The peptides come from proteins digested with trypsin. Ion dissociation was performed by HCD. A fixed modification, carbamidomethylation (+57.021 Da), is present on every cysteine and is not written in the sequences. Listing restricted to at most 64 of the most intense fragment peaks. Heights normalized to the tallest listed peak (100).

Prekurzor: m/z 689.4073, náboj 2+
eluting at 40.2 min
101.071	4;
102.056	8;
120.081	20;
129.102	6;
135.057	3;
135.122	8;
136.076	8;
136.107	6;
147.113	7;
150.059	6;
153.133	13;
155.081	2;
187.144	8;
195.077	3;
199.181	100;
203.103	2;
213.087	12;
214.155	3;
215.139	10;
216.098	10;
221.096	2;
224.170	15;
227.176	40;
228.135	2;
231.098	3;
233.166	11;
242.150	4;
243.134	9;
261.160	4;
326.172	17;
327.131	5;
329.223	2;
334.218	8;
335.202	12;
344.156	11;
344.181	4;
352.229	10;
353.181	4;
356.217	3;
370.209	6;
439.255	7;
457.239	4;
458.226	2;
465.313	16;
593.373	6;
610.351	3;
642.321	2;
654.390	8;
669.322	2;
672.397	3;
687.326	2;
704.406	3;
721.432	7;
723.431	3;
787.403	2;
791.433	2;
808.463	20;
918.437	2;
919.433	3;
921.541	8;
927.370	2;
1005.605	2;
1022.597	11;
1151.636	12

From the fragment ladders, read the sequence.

In neutral form, the 2+ precursor at m/z 689.4073 has a mass of 1376.800 Da.

Series: y; read from: C-terminus; start: water plus a proton (19.018):
y1 153.133: +134.115 = K(+6.02)
y2 224.170: +71.037 = A
y3 352.229: +128.059 = Q
y4 465.313: +113.084 = L/I
y5 593.373: +128.060 = Q
y6 721.432: +128.059 = Q
y7 808.463: +87.031 = S
y8 921.541: +113.078 = L/I
y9 1022.597: +101.056 = T
y10 1151.636: +129.039 = E
Beyond the last y ion, up to the whole peptide (MH+): 226.17 = perhaps L/I + L/I

From a start of one proton (1.007), the b ions read from the N-terminal end:
b2 227.176: +226.169 = perhaps L/I + L/I
b3 356.217: +129.041 = E

Combined: [226.169]ETLSQQLQAK(+6). These steps give only the mass of each gap. Read L as L or I.

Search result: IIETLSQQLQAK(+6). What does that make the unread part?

The gap of 226.169 is II, calculated 226.168.
Total: 1376.797 Da calculated, 1376.800 Da from the precursor.

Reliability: very high
Identified fragments: 153.133 = y1, 224.170 = y2, 352.229 = y3, 465.313 = y4, 593.373 = y5, 721.432 = y6, 808.463 = y7, 921.541 = y8, 1022.597 = y9, 1151.636 = y10, 227.176 = b2, 356.217 = b3, 135.122 = y1-H2O, 136.107 = y1-NH3, 334.218 = y3-H2O, 335.202 = y3-NH3, 704.406 = y6-NH3, 791.433 = y7-NH3, 439.255 = b4-H2O, 199.181 = a2, 187.144 = int TL-CO, 203.103 = int ET-CO, 213.087 = int ET-H2O, 214.155 = int QL-CO, 215.139 = int TL, 216.098 = int SQ, 231.098 = int ET, 242.150 = int QL, 243.134 = int IE, 326.172 = int IET-H2O, 344.156 = int SQQ, 344.181 = int IET, 370.209 = int QQL, 457.239 = int LSQQ, 101.071 = imm Q, 102.056 = imm E